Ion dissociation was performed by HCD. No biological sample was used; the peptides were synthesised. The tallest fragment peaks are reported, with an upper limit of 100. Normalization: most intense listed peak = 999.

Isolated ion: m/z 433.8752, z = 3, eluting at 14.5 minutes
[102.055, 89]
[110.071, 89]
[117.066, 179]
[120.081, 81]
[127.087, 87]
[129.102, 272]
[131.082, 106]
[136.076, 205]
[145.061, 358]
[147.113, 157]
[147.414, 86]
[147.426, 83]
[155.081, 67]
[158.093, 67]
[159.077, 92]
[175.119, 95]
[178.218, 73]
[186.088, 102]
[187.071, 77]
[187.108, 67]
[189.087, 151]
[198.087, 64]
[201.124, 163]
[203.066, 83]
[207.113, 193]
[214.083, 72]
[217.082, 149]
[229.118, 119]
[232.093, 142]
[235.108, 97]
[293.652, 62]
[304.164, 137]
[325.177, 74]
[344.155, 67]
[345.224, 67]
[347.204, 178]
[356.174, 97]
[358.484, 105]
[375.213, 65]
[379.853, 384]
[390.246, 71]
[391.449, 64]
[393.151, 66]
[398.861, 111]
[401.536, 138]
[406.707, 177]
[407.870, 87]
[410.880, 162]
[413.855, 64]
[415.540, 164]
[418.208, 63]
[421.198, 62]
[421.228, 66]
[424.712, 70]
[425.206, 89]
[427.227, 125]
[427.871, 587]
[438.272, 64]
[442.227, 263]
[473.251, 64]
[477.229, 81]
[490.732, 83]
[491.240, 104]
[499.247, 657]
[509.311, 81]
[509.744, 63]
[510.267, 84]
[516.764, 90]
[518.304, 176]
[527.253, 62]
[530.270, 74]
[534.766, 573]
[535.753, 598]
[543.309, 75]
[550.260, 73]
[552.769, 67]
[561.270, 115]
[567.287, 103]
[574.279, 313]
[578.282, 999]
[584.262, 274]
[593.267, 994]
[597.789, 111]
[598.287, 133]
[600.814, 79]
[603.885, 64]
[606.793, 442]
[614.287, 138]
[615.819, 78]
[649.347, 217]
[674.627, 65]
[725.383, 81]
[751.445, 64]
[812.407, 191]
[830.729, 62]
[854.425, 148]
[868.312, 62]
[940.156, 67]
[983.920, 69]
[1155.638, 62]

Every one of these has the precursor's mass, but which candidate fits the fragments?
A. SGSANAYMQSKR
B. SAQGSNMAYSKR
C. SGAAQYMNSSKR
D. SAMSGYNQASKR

The answer is A.

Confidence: almost certain, 99%
Fragment assignments: 175.12 = y1; 390.25 = y3; 518.30 = y4; 649.35 = y5; 325.18 = y5++; 812.41 = y6; 406.71 = y6++; 442.23 = y7++; 499.25 = y8++; 534.77 = y9++; 578.28 = y10++; 606.79 = y11++; 145.06 = b2; 232.09 = b3; 158.09 = y1-NH3; 490.73 = y8-NH3++; 597.79 = y11-H2O++; 214.08 = b3-H2O; 117.07 = a2; 427.87 = precursor-H2O+++; 344.16 = int(SANA); 136.08 = immonium Y; 598.29 = y11-H2O++ iso1